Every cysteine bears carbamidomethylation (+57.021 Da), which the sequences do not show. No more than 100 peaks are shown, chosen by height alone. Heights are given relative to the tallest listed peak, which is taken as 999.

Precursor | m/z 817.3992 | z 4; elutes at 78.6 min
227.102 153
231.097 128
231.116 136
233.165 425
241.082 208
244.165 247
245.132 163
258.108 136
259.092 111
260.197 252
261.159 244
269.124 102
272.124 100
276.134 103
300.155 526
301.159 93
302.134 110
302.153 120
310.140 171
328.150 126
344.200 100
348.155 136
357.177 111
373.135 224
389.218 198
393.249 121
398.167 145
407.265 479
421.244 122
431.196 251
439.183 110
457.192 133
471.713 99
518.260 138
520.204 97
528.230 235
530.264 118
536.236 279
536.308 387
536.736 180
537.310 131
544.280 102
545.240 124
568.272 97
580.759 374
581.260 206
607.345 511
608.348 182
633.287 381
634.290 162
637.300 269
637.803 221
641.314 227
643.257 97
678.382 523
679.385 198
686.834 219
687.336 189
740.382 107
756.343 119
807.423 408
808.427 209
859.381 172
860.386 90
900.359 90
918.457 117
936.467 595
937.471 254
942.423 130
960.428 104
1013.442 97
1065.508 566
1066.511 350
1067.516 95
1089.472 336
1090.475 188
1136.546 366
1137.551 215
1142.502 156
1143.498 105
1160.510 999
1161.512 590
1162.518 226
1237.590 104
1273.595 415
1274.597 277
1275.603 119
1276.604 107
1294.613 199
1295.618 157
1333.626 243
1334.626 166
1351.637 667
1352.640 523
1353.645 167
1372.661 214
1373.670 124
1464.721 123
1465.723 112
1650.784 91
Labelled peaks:
260.20 → y2
407.27 → y3
536.31 → y4
607.35 → y5
678.38 → y6
807.42 → y7
936.47 → y8
1065.51 → y9
1136.55 → y10
1237.59 → y11
1294.61 → y12
1351.64 → y13
1464.72 → y14
1650.78 → y16
261.16 → b2
389.22 → b3
518.26 → b4
633.29 → b5
859.38 → b7
960.43 → b8
1089.47 → b9
1160.51 → b10
1273.60 → b11
1372.66 → b12
918.46 → y8-H2O
1333.63 → y13-H2O
942.42 → b8-H2O
1142.50 → b10-H2O
233.17 → a2
227.10 → int(PE)
231.10 → int(ET)
231.12 → int(VM)
241.08 → int(EE-H2O)
245.13 → int(MI)
258.11 → int(QE)
259.09 → int(EE)
272.12 → int(EAA)
276.13 → int(FQ)
300.16 → int(IGE)
302.13 → int(TEA)
302.15 → int(MIG)
310.14 → int(PET-H2O)
328.15 → int(PET)
344.20 → int(IVM)
348.16 → int(AEF)
357.18 → int(GEIG)
373.14 → int(QED)
431.20 → int(MIGE)
457.19 → int(PETE)
520.20 → int(FQED)
528.23 → int(PETEA)
641.31 → int(PETEAI)
301.16 → int(IGE) isotope
537.31 → y4 isotope
608.35 → y5 isotope
634.29 → b5 isotope
679.39 → y6 isotope
808.43 → y7 isotope
860.39 → b7 isotope
937.47 → y8 isotope
1066.51 → y9 isotope
1067.52 → y9 2nd isotope
1090.48 → b9 isotope
1137.55 → y10 isotope
1143.50 → b10-H2O isotope
1161.51 → b10 isotope
1162.52 → b10 2nd isotope
1274.60 → b11 isotope
1275.60 → b11 2nd isotope
1276.60 → b11 3rd isotope
1295.62 → y12 isotope
1334.63 → y13-H2O isotope
1352.64 → y13 isotope
1353.65 → y13 2nd isotope
1373.67 → b12 isotope
1465.72 → y14 isotope
Best match: LFQEDPETEAIVMIGEIGGTAEEEAAEFIK
Certainty: very strong
Not ruled out: none close
Elemental formula: C144H224N32O52S; Monoisotopic mass: 3265.5588 Da; Precursor mass error: +2.7 ppm; Share of listed intensity explained: 83%; Bond coverage: 24 of 29; Organism: Aliivibrio salmonicida; Neutral mass: 3265.568 Da

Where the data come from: The sample was obtained from Aliivibrio salmonicida LFI1238. Experimental condition: strain: LFI1238; medium: minimal medium with 1% beta-chitin as sole carbon source; time: mid-exponential phase. Protease used: trypsin. Precursors were fragmented using HCD; instrument: Q Exactive.